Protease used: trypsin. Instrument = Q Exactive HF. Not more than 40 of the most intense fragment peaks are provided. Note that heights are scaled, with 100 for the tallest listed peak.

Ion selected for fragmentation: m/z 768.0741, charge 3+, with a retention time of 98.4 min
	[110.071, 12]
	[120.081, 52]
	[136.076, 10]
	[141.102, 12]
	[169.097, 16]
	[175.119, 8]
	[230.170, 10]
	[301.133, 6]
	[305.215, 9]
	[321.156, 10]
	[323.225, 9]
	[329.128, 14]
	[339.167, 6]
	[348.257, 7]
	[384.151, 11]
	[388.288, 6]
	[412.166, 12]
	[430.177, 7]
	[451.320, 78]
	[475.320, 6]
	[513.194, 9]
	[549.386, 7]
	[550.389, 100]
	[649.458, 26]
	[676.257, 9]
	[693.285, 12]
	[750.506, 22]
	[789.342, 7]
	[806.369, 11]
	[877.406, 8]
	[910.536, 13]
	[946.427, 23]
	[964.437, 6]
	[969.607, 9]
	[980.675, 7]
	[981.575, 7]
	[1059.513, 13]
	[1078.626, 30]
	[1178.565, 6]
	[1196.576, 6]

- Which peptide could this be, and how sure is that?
  QSNAEYLASLFPAC[+57.0215]TVVK[+304.2071], secure, 99%

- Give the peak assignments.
  451.320 y1 +K[+304.2071], 550.389 y2 +V, 649.458 y3 +V, 750.506 y4 +T, 910.536 y5 +C[+57.0215], 981.575 y6 +A, 1078.626 y7 +P, 693.285 b6, 806.369 b7 +L, 877.406 b8 +A, 964.437 b9 +S, 384.151 b4-17, 513.194 b5-17, 676.257 b6-17, 789.342 b7-17, 946.427 b9-18, 1059.513 b10-18, 141.102 internal-PA-28, 169.097 internal-PA, 329.128 internal-PAC[+57.0215], 430.177 internal-PAC[+57.0215]T, 120.081 Imm-F, 136.076 Imm-Y, 305.215 cleaved tag

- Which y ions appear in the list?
  y1, y2, y3, y4, y5, y6 and y7.